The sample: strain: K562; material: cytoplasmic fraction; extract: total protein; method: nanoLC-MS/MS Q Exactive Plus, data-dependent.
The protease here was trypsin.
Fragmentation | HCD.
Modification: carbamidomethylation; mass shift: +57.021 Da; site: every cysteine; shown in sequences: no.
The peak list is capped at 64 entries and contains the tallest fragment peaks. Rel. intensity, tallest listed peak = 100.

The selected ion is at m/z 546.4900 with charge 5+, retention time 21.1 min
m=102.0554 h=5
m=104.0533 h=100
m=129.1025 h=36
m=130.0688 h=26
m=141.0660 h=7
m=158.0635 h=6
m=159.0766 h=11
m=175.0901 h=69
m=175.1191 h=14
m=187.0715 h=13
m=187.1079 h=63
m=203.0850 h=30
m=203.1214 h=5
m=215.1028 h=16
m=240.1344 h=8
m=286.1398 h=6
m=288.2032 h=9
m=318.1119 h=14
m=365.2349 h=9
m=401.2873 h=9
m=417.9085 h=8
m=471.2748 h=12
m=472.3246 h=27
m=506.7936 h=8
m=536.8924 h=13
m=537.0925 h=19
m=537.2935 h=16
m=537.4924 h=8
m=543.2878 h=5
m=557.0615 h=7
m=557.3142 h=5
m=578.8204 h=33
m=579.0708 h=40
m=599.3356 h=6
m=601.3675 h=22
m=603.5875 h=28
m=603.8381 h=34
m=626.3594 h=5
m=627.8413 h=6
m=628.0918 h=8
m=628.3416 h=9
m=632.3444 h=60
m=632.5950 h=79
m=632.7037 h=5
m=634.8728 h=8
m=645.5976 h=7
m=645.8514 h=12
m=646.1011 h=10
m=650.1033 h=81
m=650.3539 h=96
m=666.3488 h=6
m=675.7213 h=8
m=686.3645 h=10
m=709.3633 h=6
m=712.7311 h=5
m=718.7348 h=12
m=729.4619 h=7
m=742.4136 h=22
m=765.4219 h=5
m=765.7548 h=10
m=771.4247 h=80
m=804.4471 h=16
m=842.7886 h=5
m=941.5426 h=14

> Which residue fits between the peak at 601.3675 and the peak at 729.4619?
The gap is 128.0944, which matches lysine (K), residue mass 128.0950.

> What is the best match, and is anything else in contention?
MADVSAEEKKKQDQKAPDKEAILR 99%

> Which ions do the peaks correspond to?
175.1191  y1
288.2032  y2
401.2873  y3
472.3246  y4
601.3675  y5
729.4619  y6
365.2349  y6++
941.5426  y8
471.2748  y8++
506.7936  y9++
634.8728  y11++
632.7037  y16+++
675.7213  y17+++
718.7348  y18+++
742.4136  y19+++
771.4247  y20+++
804.4471  y21+++
842.7886  y22+++
203.0850  b2
318.1119  b3
626.3594  y11-NH3++
175.0901  a2
286.1398  internal ADV
102.0554  E immonium
104.0533  M immonium

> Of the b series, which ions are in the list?
b2 and b3.